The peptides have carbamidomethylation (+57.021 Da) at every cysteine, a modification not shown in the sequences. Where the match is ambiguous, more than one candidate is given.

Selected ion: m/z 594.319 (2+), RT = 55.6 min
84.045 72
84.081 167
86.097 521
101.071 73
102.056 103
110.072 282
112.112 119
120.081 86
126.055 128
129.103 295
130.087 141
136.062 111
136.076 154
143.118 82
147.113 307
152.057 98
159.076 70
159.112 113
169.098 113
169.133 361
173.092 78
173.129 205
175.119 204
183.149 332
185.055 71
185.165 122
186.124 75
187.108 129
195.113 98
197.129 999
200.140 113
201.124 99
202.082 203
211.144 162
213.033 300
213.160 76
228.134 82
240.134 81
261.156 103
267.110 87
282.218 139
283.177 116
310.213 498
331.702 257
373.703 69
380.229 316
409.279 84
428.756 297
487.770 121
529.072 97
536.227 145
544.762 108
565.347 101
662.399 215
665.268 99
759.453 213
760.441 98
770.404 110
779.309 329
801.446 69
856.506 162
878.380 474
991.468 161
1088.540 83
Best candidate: VSAEDQALLNK
Confidence: 90%
Not ruled out: none close
Modifications: none
Chemical formula: C50H86N14O19
Backbone bonds with an ion: 4 of 10
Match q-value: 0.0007
Source protein: Probable prefoldin subunit 4 (pfd-4, Q17435)
Position in protein: 7-17
Protein's organism: Caenorhabditis elegans
Neutral mass: 1186.623 Da
Annotation: 84.045 imm(E-H2O), 84.081 imm(K-NH3), 86.097 imm(L/I), 101.071 imm(Q), 102.056 imm(E), 129.103 y1-H2O, 130.087 y1-NH3, 147.113 y1, 159.112 a2, 169.098 b2-H2O, 187.108 b2, 240.134 b3-H2O, 261.156 y2, 801.446 y7
Probable second peptide in the scan: SNEPPPPPVPR, 2+, precursor 593.81. Ions: 175.119 y1, 202.082 b2, 565.347 y5, 662.399 y6, 759.453 y7, 856.506 y8

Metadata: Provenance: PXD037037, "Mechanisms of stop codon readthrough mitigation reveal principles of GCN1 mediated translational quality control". The study's record names Caenorhabditis elegans and Homo sapiens. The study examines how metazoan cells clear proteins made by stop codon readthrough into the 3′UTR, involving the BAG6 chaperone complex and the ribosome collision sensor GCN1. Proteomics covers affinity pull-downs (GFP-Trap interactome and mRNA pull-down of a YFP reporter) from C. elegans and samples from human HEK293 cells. Cleavage enzyme: trypsin. Mass spectrometer: Q Exactive HF. Fragmentation method: HCD.